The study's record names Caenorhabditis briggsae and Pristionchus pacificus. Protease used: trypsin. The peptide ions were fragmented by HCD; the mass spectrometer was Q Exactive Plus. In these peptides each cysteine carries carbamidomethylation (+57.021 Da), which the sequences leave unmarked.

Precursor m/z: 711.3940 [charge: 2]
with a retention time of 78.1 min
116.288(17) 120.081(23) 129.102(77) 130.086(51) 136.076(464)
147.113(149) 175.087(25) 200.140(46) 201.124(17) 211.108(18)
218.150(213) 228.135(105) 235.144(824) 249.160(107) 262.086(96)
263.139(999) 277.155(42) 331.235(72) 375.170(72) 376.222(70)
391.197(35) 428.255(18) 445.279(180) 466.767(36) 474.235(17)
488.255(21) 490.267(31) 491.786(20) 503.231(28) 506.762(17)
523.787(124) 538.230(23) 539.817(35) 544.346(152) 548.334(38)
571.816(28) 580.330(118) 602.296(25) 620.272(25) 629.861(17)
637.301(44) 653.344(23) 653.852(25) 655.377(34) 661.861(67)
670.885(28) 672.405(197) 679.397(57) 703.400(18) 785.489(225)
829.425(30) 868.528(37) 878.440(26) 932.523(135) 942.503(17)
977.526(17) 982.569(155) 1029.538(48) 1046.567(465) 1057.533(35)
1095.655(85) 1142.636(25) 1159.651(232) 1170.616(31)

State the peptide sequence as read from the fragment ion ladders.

Precursor m/z = 711.3940, charge = 2+, neutral mass = 1420.773 Da.

y ions in order from the C-terminus, measured from water plus a proton (19.018):
y1 147.113: +128.095 = K
y2 218.150: +71.037 = A
y3 331.235: +113.085 = L/I
y4 445.279: +114.044 = N
y5 544.346: +99.067 = V
y6 672.405: +128.059 = Q
y7 785.489: +113.084 = L/I
y8 932.523: +147.034 = M(+15.99)
y9 1046.567: +114.044 = N
y10 1159.651: +113.084 = L/I
Gap from the last y ion to MH+: 262.13 = a mass that would fit V + Y

Take a proton (1.007) as the start and read the b series from the N-terminus:
b2 263.139: +262.132 = a mass that would fit V + Y
b3 376.222: +113.083 = L/I
b4 490.267: +114.045 = N
b5 637.301: +147.034 = M(+15.99)
b7 878.440: +241.139 = a mass that would fit L/I + Q

Sequence with mass gaps: <262.132>LNM[+15.9949]LQVNLAK. L is written for L/I.

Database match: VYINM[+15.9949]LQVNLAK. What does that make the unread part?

262.132 = VY (calculated 262.132)
The peptide's calculated mass is 1420.775 Da.

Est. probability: 0.99
Peaks accounted for:
| m/z | ion |
|---|---|
| 129.102 | y1-H2O |
| 130.086 | y1-NH3 |
| 136.076 | imm Y |
| 147.113 | y1 |
| 200.140 | y2-H2O |
| 201.124 | y2-NH3 |
| 218.150 | y2 |
| 228.135 | int. IN |
| 235.144 | a2 |
| 249.160 | int. YI-CO |
| 262.086 | int. NM[+15.9949] |
| 263.139 | b2 |
| 277.155 | int. YI |
| 331.235 | y3 |
| 375.170 | int. INM[+15.9949] |
| 376.222 | b3 |
| 391.197 | int. YIN |
| 428.255 | y4-NH3 |
| 445.279 | y4 |
| 466.767 | y8++ |
| 488.255 | int. INM[+15.9949]L |
| 490.267 | b4 |
| 491.786 | y9-CH4SO++ |
| 503.231 | int. NM[+15.9949]LQ |
| 523.787 | y9++ |
| 538.230 | int. YINM[+15.9949] |
| 544.346 | y5 |
| 548.334 | y10-CH4SO++ |
| 571.816 | y10-NH3++ |
| 580.330 | y10++ |
| 620.272 | b5-NH3 |
| 629.861 | y11-CH4SO++ |
| 637.301 | b5 |
| 653.344 | y11-NH3++ |
| 655.377 | y6-NH3 |
| 661.861 | y11++ |
| 672.405 | y6 |
| 679.397 | precursor-CH4SO++ |
| 785.489 | y7 |
| 868.528 | y8-CH4SO |
| 878.440 | b7 |
| 932.523 | y8 |
| 982.569 | y9-CH4SO |
| 1029.538 | y9-NH3 |
| 1046.567 | y9 |
| 1095.655 | y10-CH4SO |
| 1159.651 | y10 |